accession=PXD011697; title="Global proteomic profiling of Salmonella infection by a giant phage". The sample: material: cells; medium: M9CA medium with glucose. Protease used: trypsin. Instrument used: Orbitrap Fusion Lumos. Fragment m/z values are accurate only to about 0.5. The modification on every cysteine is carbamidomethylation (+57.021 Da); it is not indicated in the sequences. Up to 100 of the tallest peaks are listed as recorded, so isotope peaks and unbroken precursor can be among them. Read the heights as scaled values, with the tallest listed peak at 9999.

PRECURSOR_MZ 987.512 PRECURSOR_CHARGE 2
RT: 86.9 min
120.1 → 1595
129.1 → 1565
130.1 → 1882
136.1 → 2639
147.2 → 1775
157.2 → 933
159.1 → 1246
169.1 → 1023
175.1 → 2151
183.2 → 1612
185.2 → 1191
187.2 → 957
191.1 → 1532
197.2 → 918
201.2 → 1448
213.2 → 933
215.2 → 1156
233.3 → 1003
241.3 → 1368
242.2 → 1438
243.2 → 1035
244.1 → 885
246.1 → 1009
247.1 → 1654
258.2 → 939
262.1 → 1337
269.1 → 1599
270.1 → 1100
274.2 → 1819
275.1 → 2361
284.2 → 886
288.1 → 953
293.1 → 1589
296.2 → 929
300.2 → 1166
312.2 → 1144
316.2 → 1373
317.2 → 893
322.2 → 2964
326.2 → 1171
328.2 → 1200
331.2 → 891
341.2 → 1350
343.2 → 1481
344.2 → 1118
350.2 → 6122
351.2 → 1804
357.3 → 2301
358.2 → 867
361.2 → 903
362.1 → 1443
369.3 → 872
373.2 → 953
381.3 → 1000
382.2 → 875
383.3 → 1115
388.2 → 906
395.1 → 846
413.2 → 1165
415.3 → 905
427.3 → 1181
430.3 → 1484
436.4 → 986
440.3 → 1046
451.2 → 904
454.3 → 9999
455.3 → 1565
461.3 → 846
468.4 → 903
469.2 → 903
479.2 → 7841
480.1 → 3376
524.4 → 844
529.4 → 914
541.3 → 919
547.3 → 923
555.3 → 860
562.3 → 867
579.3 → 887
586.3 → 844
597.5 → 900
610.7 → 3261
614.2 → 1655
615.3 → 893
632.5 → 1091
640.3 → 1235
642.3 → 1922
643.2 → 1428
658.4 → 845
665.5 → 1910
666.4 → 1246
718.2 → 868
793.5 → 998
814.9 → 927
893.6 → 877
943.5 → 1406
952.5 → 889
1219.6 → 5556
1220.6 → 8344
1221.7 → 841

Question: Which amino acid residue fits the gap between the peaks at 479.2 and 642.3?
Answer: gap=163.1; residue=tyrosine (Y); residue mass=163.1

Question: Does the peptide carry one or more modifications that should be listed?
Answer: No modifications to list.

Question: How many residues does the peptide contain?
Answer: 15 amino acid residues.

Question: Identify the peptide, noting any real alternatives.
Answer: YWEYIPTEVKPFFVR
Confidence in the match: high, 99%

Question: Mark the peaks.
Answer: 120.1 imm F; 159.1 imm W; 175.1 y1+; 274.2 y2+; 350.2 b2+; 351.2 b2+ isotope; 451.2 a3+; 479.2 b3+; 480.1 b3+ isotope; 610.7 y10++; 614.2 a4+; 642.3 b4+; 665.5 y5+; 793.5 y6+; 1219.6 y10+

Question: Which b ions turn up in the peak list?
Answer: b2, b3 and b4.

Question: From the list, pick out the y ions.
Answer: y1, y2, y5, y6 and y10.

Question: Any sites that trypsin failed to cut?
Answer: Missed sites: 0.

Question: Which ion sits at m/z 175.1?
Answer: The identity of the m/z 175.1 peak is y1+: the last residue (R), charge 1+.